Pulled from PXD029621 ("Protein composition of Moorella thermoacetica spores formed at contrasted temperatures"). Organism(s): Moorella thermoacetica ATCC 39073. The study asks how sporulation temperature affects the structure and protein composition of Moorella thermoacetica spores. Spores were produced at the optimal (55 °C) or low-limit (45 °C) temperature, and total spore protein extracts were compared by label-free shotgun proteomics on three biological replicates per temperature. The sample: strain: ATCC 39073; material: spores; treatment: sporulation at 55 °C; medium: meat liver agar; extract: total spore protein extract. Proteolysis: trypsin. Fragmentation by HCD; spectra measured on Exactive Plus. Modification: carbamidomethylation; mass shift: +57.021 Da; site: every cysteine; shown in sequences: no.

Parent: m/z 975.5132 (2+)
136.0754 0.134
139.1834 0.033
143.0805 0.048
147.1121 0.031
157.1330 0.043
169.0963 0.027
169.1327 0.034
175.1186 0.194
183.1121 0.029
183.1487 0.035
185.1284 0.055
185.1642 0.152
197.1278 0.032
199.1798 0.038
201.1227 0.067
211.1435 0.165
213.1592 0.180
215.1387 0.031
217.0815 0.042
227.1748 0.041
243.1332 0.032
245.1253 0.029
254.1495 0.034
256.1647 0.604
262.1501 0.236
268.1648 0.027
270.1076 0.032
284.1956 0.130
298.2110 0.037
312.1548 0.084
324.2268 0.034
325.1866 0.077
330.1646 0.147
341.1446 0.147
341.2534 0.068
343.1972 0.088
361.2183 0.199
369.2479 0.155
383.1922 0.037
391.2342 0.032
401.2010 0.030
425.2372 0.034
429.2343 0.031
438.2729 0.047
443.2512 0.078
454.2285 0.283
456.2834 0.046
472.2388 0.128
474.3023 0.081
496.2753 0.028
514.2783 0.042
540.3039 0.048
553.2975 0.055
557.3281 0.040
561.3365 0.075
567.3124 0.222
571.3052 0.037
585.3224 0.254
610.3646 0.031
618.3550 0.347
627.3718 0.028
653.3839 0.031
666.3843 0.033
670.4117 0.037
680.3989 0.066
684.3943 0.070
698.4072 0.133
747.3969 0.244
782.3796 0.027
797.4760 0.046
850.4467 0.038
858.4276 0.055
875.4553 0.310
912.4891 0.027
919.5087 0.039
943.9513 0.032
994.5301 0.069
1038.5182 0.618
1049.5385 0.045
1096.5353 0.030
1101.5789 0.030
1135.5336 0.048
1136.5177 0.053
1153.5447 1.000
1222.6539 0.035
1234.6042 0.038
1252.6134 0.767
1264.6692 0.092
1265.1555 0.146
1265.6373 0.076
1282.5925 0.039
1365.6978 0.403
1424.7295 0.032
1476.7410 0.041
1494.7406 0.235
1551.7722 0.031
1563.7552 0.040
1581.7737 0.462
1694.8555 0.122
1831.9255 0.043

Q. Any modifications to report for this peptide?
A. No, none.

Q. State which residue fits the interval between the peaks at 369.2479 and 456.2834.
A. Gap 87.0355: serine (S), residue mass 87.0320.

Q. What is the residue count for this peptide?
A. Residue count: 18.

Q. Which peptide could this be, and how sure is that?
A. AAILSELVDYQEGSIVSR (almost certain, 99%)

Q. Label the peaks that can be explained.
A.
imm Y: 136.0754
b2+: 143.0805
int AI-CO: 157.1330
y1+: 175.1186
int LS-H2O: 183.1121
int AI: 185.1284
int LV-CO: 185.1642
int IL-CO: 199.1798
int LS: 201.1227
int LV: 213.1592
int EL-CO: 215.1387
int SE: 217.0815
int IL: 227.1748
int EL: 243.1332
y2-NH3+: 245.1253
b3+: 256.1647
y2+: 262.1501
int AIL: 298.2110
int LSE-H2O: 312.1548
int LSE: 330.1646
a4+: 341.2534
y3+: 361.2183
b4+: 369.2479
int SELV: 429.2343
b5-H2O+: 438.2729
int ILSE: 443.2512
b5+: 456.2834
y4+: 474.3023
a6+: 557.3281
y5+: 561.3365
b6-H2O+: 567.3124
b6+: 585.3224
y6+: 618.3550
a7+: 670.4117
b7-H2O+: 680.3989
b7+: 698.4072
y7+: 747.3969
y14-H2O++: 782.3796
b8+: 797.4760
y8-NH3+: 858.4276
y8+: 875.4553
y9+: 1038.5182
y10-H2O+: 1135.5336
y10-NH3+: 1136.5177
y10+: 1153.5447
y11-H2O+: 1234.6042
y11+: 1252.6134
y12+: 1365.6978
y13+: 1494.7406
y14-H2O+: 1563.7552
y14+: 1581.7737
y15+: 1694.8555

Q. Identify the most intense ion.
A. Peak at m/z 1153.5447, assigned y10+: the last 10 residues (DYQEGSIVSR), charge 1+.

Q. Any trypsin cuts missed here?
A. There are none.

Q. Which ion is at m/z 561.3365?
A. The peak at m/z 561.3365 is y5+: the last 5 residues (SIVSR), charge 1+.

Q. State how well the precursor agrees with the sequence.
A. The expected m/z is 975.5126, making the error +0.7 ppm.